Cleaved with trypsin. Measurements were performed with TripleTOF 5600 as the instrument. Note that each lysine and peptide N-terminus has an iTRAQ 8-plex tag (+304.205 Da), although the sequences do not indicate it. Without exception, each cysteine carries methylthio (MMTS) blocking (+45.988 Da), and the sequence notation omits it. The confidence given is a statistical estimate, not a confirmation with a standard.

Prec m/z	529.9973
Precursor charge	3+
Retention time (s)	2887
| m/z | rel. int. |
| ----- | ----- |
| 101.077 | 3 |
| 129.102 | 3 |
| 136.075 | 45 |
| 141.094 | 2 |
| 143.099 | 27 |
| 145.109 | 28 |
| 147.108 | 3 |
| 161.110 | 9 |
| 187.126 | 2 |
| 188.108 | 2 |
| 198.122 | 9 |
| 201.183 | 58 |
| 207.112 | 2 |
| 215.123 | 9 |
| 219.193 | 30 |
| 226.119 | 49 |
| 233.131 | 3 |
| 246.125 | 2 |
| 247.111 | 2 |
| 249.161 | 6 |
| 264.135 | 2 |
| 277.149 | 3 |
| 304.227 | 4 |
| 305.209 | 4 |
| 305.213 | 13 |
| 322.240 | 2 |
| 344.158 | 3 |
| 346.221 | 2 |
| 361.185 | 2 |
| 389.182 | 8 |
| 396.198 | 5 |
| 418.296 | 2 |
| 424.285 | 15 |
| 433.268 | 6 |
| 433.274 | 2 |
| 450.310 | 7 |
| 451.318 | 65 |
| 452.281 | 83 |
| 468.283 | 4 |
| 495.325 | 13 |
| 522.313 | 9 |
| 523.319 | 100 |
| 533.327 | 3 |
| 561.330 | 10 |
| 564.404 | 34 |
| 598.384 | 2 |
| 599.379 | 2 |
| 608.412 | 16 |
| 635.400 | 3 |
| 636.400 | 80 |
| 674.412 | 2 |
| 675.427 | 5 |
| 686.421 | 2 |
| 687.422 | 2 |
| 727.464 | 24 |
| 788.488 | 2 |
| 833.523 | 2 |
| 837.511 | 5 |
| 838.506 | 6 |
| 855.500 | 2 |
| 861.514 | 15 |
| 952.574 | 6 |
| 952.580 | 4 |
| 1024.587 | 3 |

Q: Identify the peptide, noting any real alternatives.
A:
1. FALPQYLK, high

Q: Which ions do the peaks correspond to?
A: 136.075 immonium Y, 198.122 int(PQ-CO), 226.119 int(PQ), 305.213 whole tag, 389.182 int(PQY), 424.285 a1, 451.318 y1, 452.281 b1, 468.283 y5-NH3++, 495.325 a2, 523.319 b2, 533.327 y6++, 564.404 y2, 608.412 a3, 636.400 b3, 727.464 y3, 833.523 a5, 837.511 y4-H2O, 838.506 y4-NH3, 861.514 b5, 952.574 y5, 1024.587 b6

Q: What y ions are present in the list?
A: y1, y2, y3, y5 and y6.

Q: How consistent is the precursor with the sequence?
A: Theoretical m/z = 529.9955, thus error = +3.5 ppm.